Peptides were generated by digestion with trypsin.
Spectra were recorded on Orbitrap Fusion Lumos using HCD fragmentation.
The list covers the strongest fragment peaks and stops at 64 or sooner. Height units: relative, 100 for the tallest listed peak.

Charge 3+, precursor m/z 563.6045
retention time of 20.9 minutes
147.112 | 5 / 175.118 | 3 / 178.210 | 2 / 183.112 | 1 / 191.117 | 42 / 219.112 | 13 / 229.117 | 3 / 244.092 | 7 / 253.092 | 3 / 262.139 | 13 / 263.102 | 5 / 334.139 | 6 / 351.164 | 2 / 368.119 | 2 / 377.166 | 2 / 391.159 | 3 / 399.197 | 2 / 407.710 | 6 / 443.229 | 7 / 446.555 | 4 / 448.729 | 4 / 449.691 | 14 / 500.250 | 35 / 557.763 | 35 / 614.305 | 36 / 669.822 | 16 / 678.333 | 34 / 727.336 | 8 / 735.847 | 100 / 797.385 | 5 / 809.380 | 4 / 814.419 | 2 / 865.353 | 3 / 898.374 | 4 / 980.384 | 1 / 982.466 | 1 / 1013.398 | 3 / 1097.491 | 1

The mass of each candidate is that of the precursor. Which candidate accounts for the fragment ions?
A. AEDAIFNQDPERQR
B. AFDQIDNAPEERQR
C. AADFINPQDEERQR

B fits best. The number of matched b and y ions is 2 for A, 12 for B and 2 for C.

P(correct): 99%
Assignments: [(175.118, "y1+"), (191.117, "a2+"), (219.112, "b2+"), (229.117, "internal-ID"), (244.092, "internal-DQ"), (263.102, "internal-FD"), (334.139, "b3+"), (391.159, "internal-FDQ"), (399.197, "y6-NH3++"), (407.710, "y6++"), (443.229, "y7++"), (500.250, "y8++"), (557.763, "y9++"), (614.305, "y10++"), (669.822, "y11-NH3++"), (678.333, "y11++"), (727.336, "y12-NH3++"), (735.847, "y12++"), (797.385, "y6-NH3+"), (809.380, "y13++"), (814.419, "y6+"), (982.466, "y8-NH3+"), (1097.491, "y9-NH3+")]